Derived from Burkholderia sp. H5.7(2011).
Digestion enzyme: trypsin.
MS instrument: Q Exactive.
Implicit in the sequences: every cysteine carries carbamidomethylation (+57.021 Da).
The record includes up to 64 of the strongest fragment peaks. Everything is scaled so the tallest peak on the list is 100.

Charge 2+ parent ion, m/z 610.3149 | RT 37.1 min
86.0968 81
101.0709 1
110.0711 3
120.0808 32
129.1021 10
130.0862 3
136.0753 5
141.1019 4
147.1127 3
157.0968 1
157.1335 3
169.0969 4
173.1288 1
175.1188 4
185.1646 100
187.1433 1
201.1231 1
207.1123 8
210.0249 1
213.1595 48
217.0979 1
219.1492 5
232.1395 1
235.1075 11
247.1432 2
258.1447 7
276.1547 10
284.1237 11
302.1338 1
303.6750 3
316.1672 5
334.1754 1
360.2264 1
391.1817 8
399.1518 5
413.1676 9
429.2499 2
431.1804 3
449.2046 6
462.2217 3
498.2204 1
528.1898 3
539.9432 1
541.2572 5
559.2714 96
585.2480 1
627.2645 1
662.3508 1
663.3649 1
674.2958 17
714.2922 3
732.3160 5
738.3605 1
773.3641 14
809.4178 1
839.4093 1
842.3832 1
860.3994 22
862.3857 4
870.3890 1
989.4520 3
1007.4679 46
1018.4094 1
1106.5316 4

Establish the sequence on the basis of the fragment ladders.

For the precursor at m/z 610.3149 in charge state 2+, the neutral mass is 1218.615 Da.

y series, read from the C-terminus, beginning at water plus a proton (19.018):
y1 147.1127: +128.0949 = K
y2 276.1547: +129.0420 = E
y3 391.1817: +115.0270 = D
y4 462.2217: +71.0400 = A
y5 559.2714: +97.0497 = P
y6 674.2958: +115.0244 = D
y7 773.3641: +99.0683 = V
y8 860.3994: +87.0353 = S
y9 1007.4679: +147.0685 = F
y10 1106.5316: +99.0637 = V
Interval from the last y ion to the full peptide (MH+): 113.09 = L/I

Start at 1.007 (a proton) and follow the b series from the N-terminus:
b2 213.1595: +212.1522 = a gap consistent with L/I + V
b3 360.2264: +147.0669 = F

Peptide match IVFSVDPADEK; calc. mass 1218.613 Da. The mass differences alone cannot distinguish L from I.

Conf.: 0.99
Assigned peaks: L/I immonium 86.0968, F immonium 120.0808, y1-H2O 129.1021, y1-NH3 130.0862, PA-CO internal 141.1019, y1 147.1127, PA internal 169.0969, a2 185.1646, FS-CO internal 207.1123, b2 213.1595, FS-H2O internal 217.0979, VF-CO internal 219.1492, FS internal 235.1075, VF internal 247.1432, y2-H2O 258.1447, y2 276.1547, DPA internal 284.1237, SVD internal 302.1338, VFS-H2O internal 316.1672, VFS internal 334.1754, b3 360.2264, y3 391.1817, DPAD internal 399.1518, PADE internal 413.1676, b4-H2O 429.2499, FSVD internal 449.2046, y4 462.2217, y5-H2O 541.2572, y5 559.2714, y6 674.2958, y7 773.3641, y8-H2O 842.3832, y8 860.3994, y9-H2O 989.4520, y9 1007.4679, y10 1106.5316